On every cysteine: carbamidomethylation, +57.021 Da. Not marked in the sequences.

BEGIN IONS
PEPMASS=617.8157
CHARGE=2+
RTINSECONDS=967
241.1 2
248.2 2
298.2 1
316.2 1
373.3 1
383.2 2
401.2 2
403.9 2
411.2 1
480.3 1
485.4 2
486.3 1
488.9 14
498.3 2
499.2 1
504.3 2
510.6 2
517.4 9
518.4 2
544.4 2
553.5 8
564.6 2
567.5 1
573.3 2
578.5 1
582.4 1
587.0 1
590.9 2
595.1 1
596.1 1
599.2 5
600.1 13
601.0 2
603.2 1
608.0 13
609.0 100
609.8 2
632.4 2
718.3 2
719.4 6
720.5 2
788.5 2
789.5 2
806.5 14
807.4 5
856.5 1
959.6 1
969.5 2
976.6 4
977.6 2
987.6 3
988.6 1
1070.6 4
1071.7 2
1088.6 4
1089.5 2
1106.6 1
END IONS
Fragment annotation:
517.4  y4
719.4  y6 +SD
806.5  y7 +S
976.6  y9 +GL
488.9  y9^2+
553.5  y10^2+ +E
987.6  b9
544.4  y10-H2O^2+
498.3  b5-H2O
969.5  b9-H2O
1070.6  b10-H2O
401.2  a4
609.0  parent-H2O^2+
518.4  y4 13C
720.5  y6 13C
807.4  y7 13C
977.6  y9 13C
988.6  b9 13C
1071.7  b10-H2O 13C
First choice: EEGLSSDRITK, confident
Formula: C50H87N15O21
Intensity explained: 68%
Bonds covered: 6 of 10
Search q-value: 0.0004
Source protein: Homoserine dehydrogenase (hom, P19582)
Location: 143-153
Protein's organism: Bacillus subtilis
Peptide ends: one end was not made by the enzyme
Residues the ladder does not order: G3-L4, S6-D7, R8-I9, T10-K11

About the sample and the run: This one is from Bacillus subtilis subsp. subtilis str. 168. Conditions of this sample: strain: 168 trp+; material: cells (intracellular proteins); extract: Lys-C digest; method: LTQ Orbitrap Elite, CID. Fragmentation was carried out by CID. Low-resolution MS/MS; allow 0.5 m/z on fragment masses.